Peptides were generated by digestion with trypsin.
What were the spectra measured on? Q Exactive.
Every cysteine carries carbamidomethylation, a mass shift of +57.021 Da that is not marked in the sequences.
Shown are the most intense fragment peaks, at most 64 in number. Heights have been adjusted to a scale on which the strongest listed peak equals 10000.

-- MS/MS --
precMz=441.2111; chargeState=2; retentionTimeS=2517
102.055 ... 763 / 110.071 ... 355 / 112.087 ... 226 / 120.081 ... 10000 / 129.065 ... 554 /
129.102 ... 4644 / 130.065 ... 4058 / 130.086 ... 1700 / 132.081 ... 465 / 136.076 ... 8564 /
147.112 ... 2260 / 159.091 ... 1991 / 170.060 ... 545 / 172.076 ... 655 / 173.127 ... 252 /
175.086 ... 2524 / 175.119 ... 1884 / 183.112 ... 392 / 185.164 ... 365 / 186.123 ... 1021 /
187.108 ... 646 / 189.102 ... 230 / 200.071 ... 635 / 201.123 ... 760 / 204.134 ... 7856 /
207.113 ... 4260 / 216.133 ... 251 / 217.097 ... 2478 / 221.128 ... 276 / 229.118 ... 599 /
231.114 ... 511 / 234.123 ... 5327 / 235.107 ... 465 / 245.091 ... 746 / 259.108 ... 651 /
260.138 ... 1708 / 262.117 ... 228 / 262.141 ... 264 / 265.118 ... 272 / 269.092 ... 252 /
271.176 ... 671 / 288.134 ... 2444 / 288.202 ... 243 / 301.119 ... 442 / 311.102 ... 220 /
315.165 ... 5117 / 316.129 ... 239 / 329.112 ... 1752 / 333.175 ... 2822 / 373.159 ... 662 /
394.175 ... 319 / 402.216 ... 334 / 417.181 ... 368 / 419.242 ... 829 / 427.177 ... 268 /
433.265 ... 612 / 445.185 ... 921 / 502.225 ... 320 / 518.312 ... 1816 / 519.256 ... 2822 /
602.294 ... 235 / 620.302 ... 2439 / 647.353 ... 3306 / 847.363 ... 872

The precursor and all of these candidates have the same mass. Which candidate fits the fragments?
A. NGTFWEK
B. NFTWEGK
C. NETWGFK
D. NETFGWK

Option B, NFTWEGK. Matches (b and y ions) = 1 for A, 6 for B, 1 for C and 1 for D.

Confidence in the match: confident, 99%
Ion assignments:
m/z 120.081: immonium F
m/z 204.134: y2
m/z 234.123: a2
m/z 315.165: y3-H2O
m/z 129.102: y1-H2O
m/z 333.175: y3
m/z 519.256: y4
m/z 288.134: internal-TW
m/z 620.302: y5
m/z 147.112: y1
m/z 159.091: immonium W
m/z 260.138: internal-TW-CO
m/z 130.086: y1-NH3
m/z 186.123: y2-H2O
m/z 102.055: immonium E
m/z 245.091: b2-NH3
m/z 187.108: y2-NH3
m/z 502.225: y4-NH3
m/z 316.129: internal-WE
m/z 602.294: y5-H2O
m/z 262.117: b2